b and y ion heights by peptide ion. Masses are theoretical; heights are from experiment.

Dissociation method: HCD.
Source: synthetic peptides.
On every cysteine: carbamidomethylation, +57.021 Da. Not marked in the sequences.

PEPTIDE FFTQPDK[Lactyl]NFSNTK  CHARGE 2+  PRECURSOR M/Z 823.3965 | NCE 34
147.113|5.2 y1
248.160|7.4 y2
295.144|32.0 b2
362.203|5.4 y3
396.192|6.5 b3
449.235|11.8 y4
561.775|14.6 y9 2+
596.304|7.4 y5
710.347|7.3 y6
910.463|14.5 y7
1025.490|9.0 y8
1122.543|100.0 y9
1351.649|6.9 y11

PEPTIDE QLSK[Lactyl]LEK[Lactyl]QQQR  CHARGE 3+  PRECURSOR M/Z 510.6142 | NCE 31
175.119|49.2 y1
242.150|23.9 b2
265.153|15.5 b4 2+
280.151|11.9 y4 2+
303.178|40.8 y2
329.182|36.9 b3
380.209|13.9 y5 2+
431.236|100.0 y3
501.272|11.3 y7 2+
529.298|34.7 b4
559.295|97.8 y4
642.382|12.8 b5
678.362|1.6 b10 2+
759.411|32.8 y5
771.425|17.5 b6
888.453|12.9 y6
971.541|2.4 b7
1001.537|11.3 y7

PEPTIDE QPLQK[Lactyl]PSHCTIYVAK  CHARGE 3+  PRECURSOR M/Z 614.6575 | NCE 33
147.113|96.6 y1
159.113|3.2 y3 2+
218.150|100.0 y2
226.119|7.3 b2
317.218|30.9 y3
339.203|45.2 b3
467.261|5.9 b4
480.282|30.5 y4
494.764|6.9 b8 2+
593.366|13.7 y5
688.356|6.8 y11 2+
694.413|28.1 y6
988.521|57.0 b8

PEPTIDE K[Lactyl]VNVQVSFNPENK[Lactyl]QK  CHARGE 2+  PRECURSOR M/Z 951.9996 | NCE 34
147.113|65.6 y1
300.192|100.0 b2
414.235|68.0 b3
475.287|47.1 y3
589.330|45.6 y4
815.426|86.7 y6
1163.569|54.5 y9

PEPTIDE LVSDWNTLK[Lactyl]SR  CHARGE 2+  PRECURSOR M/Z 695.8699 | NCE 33
175.119|5.9 y1
213.160|23.4 b2
262.151|9.8 y2
300.192|3.4 b3
415.219|3.1 b4
462.267|13.4 y3
488.764|1.2 y7 2+
575.351|13.5 y4
601.298|1.0 b5
676.399|17.8 y5
715.341|0.4 b6
790.442|34.8 y6
816.389|0.5 b7
976.521|33.9 y7
1091.548|17.9 y8
1178.580|100.0 y9
1277.648|5.8 y10

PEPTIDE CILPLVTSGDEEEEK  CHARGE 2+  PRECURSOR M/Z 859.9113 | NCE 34
147.113|30.1 y1
274.122|100.0 b2
276.155|6.9 y2
387.206|10.5 b3
534.241|8.5 y4
666.812|11.1 y12 2+
835.332|12.6 y7
922.364|19.7 y8
1023.411|56.0 y9
1056.539|12.4 b10
1122.480|26.9 y10
1235.564|8.0 y11
1314.625|7.1 b12
1332.617|95.9 y12
1445.701|11.6 y13

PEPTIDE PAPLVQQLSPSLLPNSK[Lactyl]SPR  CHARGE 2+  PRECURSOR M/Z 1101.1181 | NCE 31
169.097|67.4 b2
175.119|63.3 y1
266.150|22.4 b3
272.172|40.3 y2
359.204|10.9 y3
379.234|24.4 b4
478.302|24.9 b5
559.320|10.8 y4
606.361|20.3 b6
734.412|10.9 y13 2+
734.420|10.9 b7
847.504|19.6 b8
857.448|100.0 y7
934.536|4.1 b9
970.532|22.7 y8
1017.073|70.2 y18 2+
1052.592|10.7 y19 2+
1083.616|2.3 y9
1267.700|50.5 y11
1354.733|47.8 y12
1467.817|18.4 y13
1723.934|15.5 y15

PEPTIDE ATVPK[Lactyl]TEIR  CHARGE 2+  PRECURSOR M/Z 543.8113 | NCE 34
173.092|7.6 b2
175.119|7.5 y1
272.160|0.3 b3
288.203|10.0 y2
359.708|0.5 y5 2+
408.235|61.0 y6 2+
417.246|1.2 y3
457.769|4.4 y7 2+
518.293|10.1 y4
718.409|12.4 y5
815.462|100.0 y6
914.531|9.3 y7
1015.578|0.3 y8

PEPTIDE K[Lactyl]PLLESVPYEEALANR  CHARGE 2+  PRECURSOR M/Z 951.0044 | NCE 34
175.119|13.5 y1
289.162|2.5 y2
298.176|14.6 b2
360.199|5.4 y3
411.260|51.2 b3
473.283|2.6 y4
524.344|9.4 b4
544.320|10.4 y5
653.387|5.8 b5
673.363|8.2 y6
740.419|2.7 b6
802.405|3.1 y7
965.469|4.4 y8
1062.521|100.0 y9
1161.590|9.3 y10
1248.622|27.3 y11
1377.664|30.6 y12
1490.749|18.3 y13
1603.833|11.3 y14
1700.885|4.2 y15

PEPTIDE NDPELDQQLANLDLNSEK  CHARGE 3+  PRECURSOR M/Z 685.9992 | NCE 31
147.113|75.9 y1
230.077|50.2 b2
239.119|17.0 y4 2+
276.155|14.3 y2
363.187|33.6 y3
409.716|3.7 y7 2+
456.173|15.7 b4
477.230|25.0 y4
569.257|28.7 b5
590.314|8.5 y5
684.284|29.3 b6
705.341|38.1 y6
812.342|30.7 b7
818.425|43.9 y7
865.434|1.9 y15 2+
913.960|5.2 y16 2+
932.468|100.0 y8
940.401|24.4 b8
1003.505|74.6 y9
1116.589|27.2 y10
1124.522|1.2 b10

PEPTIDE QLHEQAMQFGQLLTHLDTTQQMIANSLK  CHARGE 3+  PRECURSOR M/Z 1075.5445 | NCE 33
147.113|79.3 y1
242.150|79.8 b2
260.197|53.1 y2
347.229|44.3 y3
461.272|60.8 y4
508.251|71.7 b4
532.309|100.0 y5
645.393|59.3 y6
776.433|47.9 y7
904.492|36.1 y8
1225.100|36.5 b21 2+
1298.595|36.5 b11
1349.673|33.3 y12
1462.757|71.4 y13
1700.864|47.4 y15

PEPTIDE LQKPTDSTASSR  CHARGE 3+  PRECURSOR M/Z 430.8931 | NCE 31
175.119|100.0 y1
210.614|0.9 y4 2+
242.150|20.5 b2
262.151|14.0 y2
349.183|60.4 y3
370.245|3.2 b3
420.220|97.8 y4
461.217|25.9 y9 2+
515.264|3.0 b10 2+
521.268|38.4 y5
525.265|20.6 y10 2+
568.345|2.6 b5
589.294|10.1 y11 2+
608.300|15.8 y6
683.372|8.0 b6
723.327|12.0 y7
824.374|8.3 y8
921.427|44.7 y9